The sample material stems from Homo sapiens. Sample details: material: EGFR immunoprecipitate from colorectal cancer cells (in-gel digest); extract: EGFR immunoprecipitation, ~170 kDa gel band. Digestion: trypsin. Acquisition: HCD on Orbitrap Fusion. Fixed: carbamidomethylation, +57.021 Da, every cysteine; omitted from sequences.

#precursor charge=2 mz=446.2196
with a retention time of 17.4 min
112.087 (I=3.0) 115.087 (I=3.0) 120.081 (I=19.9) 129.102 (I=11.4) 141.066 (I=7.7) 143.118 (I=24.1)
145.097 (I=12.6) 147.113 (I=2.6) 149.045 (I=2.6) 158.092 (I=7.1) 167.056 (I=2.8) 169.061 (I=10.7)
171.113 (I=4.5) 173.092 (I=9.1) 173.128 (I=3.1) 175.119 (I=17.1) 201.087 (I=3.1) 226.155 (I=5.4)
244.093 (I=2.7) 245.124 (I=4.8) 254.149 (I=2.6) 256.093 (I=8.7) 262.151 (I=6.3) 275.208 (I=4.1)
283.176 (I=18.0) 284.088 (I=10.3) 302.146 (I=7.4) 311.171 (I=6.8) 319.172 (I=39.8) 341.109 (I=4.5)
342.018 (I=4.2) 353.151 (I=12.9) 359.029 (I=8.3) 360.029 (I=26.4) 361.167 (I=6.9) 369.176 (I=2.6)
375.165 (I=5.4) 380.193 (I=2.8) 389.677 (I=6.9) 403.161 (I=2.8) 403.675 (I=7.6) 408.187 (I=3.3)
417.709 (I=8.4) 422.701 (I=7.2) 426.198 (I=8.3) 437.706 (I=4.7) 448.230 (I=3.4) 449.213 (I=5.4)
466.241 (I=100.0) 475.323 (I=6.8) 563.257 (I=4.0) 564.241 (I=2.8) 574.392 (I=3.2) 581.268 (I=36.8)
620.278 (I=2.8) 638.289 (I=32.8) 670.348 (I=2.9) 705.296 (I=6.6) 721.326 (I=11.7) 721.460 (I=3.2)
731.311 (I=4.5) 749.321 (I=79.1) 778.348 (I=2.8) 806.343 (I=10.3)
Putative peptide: [Delta:H(2)C(2)]-GNLDGFSR
Assignment confidence: 85%
Not ruled out: something else, 15%
Calculated monoisotopic mass: 890.4246 Da
Precursor mass error: +0.0 ppm
Intensity explained: 36%
From protein: Synergin gamma (SYNRG, Q9UMZ2)
Position in protein: 174-181
Protein's organism: Homo sapiens
Matched peaks: [(175.119, "y1"), (262.151, "y2"), (466.241, "y4"), (581.268, "y5"), (311.171, "b3"), (426.198, "b4"), (158.092, "y1-NH3"), (245.124, "y2-NH3"), (448.230, "y4-H2O"), (449.213, "y4-NH3"), (563.257, "y5-H2O"), (564.241, "y5-NH3"), (408.187, "b4-H2O"), (283.176, "a3"), (437.706, "parent-NH3++"), (112.087, "imm. R-NH3"), (120.081, "imm. F")]